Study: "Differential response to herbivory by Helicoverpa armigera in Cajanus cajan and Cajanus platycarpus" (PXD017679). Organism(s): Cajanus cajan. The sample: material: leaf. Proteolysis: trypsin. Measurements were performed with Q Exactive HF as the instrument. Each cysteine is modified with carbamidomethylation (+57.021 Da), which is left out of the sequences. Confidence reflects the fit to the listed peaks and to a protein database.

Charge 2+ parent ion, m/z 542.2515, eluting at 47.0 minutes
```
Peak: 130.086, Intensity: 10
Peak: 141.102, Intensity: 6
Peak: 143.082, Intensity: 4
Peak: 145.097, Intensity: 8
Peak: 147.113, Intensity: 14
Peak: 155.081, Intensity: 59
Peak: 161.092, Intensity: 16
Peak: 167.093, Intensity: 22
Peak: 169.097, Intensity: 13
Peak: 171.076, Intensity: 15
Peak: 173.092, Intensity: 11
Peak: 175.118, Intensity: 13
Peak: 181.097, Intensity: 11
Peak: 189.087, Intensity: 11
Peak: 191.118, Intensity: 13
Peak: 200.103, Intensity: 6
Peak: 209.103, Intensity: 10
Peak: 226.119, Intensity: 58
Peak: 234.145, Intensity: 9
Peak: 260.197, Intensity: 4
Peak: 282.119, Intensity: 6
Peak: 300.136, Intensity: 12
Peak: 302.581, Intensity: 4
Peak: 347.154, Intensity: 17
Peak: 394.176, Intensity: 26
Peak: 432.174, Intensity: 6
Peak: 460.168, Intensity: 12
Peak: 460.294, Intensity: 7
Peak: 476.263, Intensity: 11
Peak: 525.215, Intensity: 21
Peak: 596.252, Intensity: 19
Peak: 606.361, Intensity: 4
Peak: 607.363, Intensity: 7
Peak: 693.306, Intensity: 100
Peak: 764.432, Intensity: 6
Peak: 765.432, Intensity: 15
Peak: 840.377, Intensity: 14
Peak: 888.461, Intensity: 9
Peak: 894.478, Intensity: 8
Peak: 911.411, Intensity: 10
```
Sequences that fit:
* ATAFPAMCSK (prob. 0.99)
PTMs: only the fixed ones
Chemical formula: C46H74N12O14S2
Explained intensity: 67%
Bonds covered: 8 of 9
Source protein: Protein thiJ (KK1_026812, A0A151S9C5)
Position in protein: 330-339
Stretches of unproven order: A1-T2
Fragment assignments: 130.086 y1-NH3+; 141.102 internal PA-CO; 145.097 a2+; 147.113 y1+; 155.081 b2-H2O+; 169.097 internal PA; 173.092 b2+; 226.119 b3-H2O+; 234.145 y2+; 300.136 internal PAM; 347.154 y6++; 394.176 y3+; 460.168 internal PAMC; 525.215 y4+; 596.252 y5+; 693.306 y6+; 840.377 y7+; 911.411 y8+